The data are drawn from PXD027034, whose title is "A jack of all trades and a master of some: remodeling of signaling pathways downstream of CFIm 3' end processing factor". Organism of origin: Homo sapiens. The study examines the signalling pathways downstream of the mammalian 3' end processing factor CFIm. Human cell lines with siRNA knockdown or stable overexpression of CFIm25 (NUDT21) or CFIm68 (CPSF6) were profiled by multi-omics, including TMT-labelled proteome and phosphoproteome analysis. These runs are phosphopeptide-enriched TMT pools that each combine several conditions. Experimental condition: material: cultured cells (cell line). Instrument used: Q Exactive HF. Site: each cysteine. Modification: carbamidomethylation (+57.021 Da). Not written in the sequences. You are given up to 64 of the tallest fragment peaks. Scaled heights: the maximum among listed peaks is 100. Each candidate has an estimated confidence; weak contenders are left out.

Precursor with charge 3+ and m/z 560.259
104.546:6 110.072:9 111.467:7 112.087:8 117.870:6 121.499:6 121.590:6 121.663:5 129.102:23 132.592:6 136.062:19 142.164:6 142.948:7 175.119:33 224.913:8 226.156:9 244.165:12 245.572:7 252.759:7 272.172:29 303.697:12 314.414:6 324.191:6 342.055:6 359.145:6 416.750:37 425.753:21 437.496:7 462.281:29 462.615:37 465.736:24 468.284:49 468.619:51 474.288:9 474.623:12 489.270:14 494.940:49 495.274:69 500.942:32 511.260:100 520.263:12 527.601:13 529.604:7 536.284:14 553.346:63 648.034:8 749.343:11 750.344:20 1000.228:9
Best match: unknown